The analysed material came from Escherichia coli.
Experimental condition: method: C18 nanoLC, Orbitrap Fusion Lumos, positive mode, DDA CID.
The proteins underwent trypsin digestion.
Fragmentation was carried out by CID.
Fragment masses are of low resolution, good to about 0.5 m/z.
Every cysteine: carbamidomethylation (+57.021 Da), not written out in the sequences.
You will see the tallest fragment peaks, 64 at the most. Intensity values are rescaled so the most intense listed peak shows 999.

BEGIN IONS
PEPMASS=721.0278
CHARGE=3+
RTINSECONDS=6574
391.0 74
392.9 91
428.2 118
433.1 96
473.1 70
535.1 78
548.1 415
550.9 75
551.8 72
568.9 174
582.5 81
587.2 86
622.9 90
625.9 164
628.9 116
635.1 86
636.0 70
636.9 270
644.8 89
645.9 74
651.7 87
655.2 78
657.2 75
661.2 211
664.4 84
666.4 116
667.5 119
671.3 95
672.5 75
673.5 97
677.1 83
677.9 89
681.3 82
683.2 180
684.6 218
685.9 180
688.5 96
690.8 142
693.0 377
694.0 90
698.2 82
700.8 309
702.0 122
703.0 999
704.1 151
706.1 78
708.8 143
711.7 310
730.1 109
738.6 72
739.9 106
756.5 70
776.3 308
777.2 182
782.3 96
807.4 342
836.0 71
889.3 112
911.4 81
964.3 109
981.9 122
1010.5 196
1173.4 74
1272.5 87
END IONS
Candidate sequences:
- VVNVGDVVEVM[+31.9898]VLDIDEER (confidence 90%)
Chemical formula: C91H153N23O35S
Monoisotopic mass: 2160.0620 Da
Error: -0.2 ppm
Cleavages seen: 11 of 18
Taxon: Escherichia coli
Measured neutral mass: 2160.062 Da
Fragment annotation: y_3 433.1; y_4 548.1; b_11++ 587.2; y_10++ 625.9; b_12++ 636.9; a_7 655.2; y_5 661.2; y_11-H2O++ 681.3; b_7 683.2; b_13++ 693.0; y_12++ 739.9; y_6 776.3; y_6 isotope 777.2; b_8 782.3; b_15++ 807.4; y_7 889.3; b_9 911.4; y_17++ 981.9; b_10 1010.5; b_11 1173.4; b_12 1272.5